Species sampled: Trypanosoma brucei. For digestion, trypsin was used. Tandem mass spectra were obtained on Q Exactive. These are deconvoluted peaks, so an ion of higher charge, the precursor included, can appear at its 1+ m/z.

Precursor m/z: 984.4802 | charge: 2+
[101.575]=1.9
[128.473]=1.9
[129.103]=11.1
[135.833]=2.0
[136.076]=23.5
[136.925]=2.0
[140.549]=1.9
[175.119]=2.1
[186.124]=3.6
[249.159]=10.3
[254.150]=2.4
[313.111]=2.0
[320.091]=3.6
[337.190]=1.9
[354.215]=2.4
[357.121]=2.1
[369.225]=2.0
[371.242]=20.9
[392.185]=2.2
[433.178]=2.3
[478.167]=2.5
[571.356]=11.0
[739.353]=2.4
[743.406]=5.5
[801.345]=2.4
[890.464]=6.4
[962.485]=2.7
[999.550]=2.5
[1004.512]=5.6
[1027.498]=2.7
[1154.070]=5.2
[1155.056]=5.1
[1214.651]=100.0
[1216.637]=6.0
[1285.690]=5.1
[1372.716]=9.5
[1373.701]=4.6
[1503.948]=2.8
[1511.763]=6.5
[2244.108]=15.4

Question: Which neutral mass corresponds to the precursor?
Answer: 1966.946 Da, the result of (m/z minus 1.00728) times 2.

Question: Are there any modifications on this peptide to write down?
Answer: Yes, as follows: oxidation on M5.

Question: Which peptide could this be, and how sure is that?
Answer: YLDGM[+15.9949]SAPLNFGDSIPVR
Conf.: confident, 99%

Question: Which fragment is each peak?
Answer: y1 175.12 | y3 371.24 | y5 571.36 | y7 743.41 | y8 890.46 | y9 1004.51 | y11 1214.65 | y12 1285.69 | y13 1372.72 | b3 392.19 | y3-NH3 354.22 | a2 249.16 | internal DGM[+15.9949] 320.09 | imm. Y 136.08

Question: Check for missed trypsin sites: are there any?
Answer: No missed sites.

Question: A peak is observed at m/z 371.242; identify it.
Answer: The ion y3 gives the peak at m/z 371.242; it corresponds to the last 3 residues (PVR), charge 1+.